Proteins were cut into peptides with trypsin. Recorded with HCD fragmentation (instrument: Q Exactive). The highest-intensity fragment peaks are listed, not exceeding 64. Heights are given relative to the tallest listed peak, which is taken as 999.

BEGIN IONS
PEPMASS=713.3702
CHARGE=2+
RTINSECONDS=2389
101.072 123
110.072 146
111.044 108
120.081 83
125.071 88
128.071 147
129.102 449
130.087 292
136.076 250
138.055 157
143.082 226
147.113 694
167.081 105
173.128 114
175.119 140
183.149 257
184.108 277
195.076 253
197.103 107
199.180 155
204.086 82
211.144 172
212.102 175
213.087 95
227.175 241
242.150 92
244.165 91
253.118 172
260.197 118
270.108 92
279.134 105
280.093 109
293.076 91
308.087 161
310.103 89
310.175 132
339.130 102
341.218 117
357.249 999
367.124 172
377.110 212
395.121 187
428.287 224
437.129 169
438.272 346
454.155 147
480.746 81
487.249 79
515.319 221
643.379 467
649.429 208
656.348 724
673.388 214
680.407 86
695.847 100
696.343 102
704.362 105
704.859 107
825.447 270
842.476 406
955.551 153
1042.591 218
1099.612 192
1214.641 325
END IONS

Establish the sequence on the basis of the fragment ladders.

A neutral mass of 1424.726 Da follows from the precursor at m/z 713.3702 with charge 2+.

y ions read from the C-terminal end; the starting point is water plus a proton (19.018):
y1 147.113: +128.095 = K
y2 260.197: +113.084 = L/I
y3 357.249: +97.052 = P
y4 428.287: +71.038 = A
y5 515.319: +87.032 = S
y? 643.379: +128.060 = tentatively Q, or A + G, order unknown
y? 842.476: +199.097 = tentatively A + Q, order unknown
y? 955.551: +113.075 = L/I
y? 1042.591: +87.040 = S
y? 1099.612: +57.021 = G
y? 1214.641: +115.029 = a gap consistent with D
Beyond the last y ion, up to the whole peptide (MH+): 211.09 = tentatively N + P, order unknown

These steps get as far as (211.09 Da)(115.029 Da)GSL(199.097 Da)(128.060 Da)SAPLK, leaving the gaps open. L is written for L/I.

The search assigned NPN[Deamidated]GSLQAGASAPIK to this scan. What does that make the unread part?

The gap of 211.09 is NP, calculated 211.096.
The gap of 115.029 is N[Deamidated], calculated 115.027.
The gap of 199.097 is QA, calculated 199.096.
The gap of 128.060 is GA, calculated 128.059.
Its calculated mass is 1424.726 Da, and the precursor gives 1424.726.

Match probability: 0.99
Assigned peaks: 101.072 -> Imm-Q, 129.102 -> y1-H2O, 130.087 -> y1-NH3, 147.113 -> y1, 183.149 -> int PI-CO, 184.108 -> a2, 195.076 -> b2-NH3, 211.144 -> int PI, 212.102 -> b2, 213.087 -> int PN[Deamidated], 242.150 -> int LQ, 260.197 -> y2, 270.108 -> int PN[Deamidated]G, 310.103 -> b3-NH3, 357.249 -> y3, 367.124 -> b4-NH3, 428.287 -> y4, 454.155 -> b5-NH3, 515.319 -> y5, 643.379 -> y7, 656.348 -> y14(2+), 704.362 -> precursor-H2O(2+), 704.859 -> precursor-NH3(2+), 825.447 -> y9-NH3, 842.476 -> y9, 955.551 -> y10, 1042.591 -> y11, 1099.612 -> y12, 1214.641 -> y13